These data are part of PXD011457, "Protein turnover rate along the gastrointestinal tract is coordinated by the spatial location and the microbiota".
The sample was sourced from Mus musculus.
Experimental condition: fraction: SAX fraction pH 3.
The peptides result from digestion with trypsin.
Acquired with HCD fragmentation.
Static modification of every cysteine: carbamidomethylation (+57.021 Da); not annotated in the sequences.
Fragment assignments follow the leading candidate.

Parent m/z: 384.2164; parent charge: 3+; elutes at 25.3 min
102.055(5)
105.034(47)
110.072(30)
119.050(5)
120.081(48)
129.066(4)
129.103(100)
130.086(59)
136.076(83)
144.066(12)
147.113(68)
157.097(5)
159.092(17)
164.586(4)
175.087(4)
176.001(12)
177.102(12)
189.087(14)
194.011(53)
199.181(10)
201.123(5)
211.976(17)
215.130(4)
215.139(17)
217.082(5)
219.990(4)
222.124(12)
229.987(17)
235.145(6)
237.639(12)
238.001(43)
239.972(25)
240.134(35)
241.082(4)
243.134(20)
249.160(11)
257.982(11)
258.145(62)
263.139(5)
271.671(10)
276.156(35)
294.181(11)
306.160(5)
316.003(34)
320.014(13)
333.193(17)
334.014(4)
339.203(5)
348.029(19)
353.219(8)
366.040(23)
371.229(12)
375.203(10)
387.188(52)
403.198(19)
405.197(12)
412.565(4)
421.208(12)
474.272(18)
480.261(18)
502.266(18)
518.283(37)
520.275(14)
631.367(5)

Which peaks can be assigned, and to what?
147.113: y1
276.156: y2
405.197: y3
518.283: y4
631.367: y5
258.145: b2
421.208: b3
520.275: b4
129.103: y1-H2O
130.086: y1-NH3
387.188: y3-H2O
240.134: b2-H2O
403.198: b3-H2O
502.266: b4-H2O
102.055: a1
136.076: imm(Y)

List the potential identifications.
EKYVLLEEK
Match confidence: 0.99

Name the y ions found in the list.
y1, y2, y3, y4 and y5.

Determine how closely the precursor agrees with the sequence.
The m/z should be 384.2167 in theory, so the error is -0.7 ppm.

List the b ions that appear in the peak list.
b2, b3 and b4.

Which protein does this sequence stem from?
Alpha-2-macroglobulin receptor-associated protein (Lrpap1, P55302), residues 325 to 333.